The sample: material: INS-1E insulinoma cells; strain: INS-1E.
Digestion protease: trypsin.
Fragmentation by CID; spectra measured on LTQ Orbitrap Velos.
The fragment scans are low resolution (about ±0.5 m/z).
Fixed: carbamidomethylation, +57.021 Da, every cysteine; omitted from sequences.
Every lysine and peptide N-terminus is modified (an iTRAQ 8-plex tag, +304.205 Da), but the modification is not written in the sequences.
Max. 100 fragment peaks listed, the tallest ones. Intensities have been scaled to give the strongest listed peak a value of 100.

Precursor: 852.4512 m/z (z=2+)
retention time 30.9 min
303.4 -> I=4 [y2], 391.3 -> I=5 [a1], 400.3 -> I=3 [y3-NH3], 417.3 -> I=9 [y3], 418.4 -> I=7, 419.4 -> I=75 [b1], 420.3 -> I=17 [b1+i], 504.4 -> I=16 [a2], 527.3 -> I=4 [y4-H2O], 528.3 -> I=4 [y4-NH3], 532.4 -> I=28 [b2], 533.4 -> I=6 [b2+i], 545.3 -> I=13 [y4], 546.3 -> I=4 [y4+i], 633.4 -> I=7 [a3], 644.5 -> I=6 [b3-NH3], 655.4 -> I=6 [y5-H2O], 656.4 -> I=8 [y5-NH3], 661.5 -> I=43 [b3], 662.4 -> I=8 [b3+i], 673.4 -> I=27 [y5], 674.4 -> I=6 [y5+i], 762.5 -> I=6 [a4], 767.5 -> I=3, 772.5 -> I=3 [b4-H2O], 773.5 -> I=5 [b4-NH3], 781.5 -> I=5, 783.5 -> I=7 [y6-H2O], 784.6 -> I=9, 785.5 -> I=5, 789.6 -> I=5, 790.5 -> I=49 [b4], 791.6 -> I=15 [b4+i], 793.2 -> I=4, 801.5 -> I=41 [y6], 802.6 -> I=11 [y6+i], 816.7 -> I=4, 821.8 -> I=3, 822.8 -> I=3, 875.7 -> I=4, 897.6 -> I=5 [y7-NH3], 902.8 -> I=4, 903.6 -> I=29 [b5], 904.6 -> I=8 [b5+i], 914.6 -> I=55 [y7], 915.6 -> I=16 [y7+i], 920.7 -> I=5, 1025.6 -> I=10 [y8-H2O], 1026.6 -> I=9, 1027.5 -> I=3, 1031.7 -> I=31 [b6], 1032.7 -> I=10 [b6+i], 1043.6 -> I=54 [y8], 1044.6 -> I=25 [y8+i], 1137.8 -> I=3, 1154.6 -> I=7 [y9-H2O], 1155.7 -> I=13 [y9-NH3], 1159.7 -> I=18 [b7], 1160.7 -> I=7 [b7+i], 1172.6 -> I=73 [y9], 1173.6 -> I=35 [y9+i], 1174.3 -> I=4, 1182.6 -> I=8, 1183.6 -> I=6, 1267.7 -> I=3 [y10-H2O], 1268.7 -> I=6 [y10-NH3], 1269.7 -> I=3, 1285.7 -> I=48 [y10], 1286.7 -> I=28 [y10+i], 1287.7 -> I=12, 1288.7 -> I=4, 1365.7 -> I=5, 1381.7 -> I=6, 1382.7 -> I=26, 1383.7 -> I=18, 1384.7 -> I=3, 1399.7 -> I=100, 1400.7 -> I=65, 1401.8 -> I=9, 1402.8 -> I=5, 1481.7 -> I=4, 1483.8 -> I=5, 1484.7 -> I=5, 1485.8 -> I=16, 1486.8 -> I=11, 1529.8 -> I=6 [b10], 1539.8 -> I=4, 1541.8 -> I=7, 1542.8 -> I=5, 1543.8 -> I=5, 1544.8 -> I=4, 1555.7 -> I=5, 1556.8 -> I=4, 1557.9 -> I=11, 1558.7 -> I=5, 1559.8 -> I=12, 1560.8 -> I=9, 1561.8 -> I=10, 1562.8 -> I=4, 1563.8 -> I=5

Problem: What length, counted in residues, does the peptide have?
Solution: 11 residues.

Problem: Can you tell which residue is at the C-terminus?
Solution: It is arginine (R).

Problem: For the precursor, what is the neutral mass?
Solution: 1702.888 Da, from (m/z − 1.00728) × 2.

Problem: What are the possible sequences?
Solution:
  NIEELQQQNQR - 99%

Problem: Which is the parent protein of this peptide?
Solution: Nucleoprotein TPR (Tpr, F1MA98, Rattus norvegicus), residues 542 to 552.

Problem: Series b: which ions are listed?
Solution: b1, b2, b3, b4, b5, b6, b7 and b10.

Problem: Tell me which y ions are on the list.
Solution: y2, y3, y4, y5, y6, y7, y8, y9 and y10.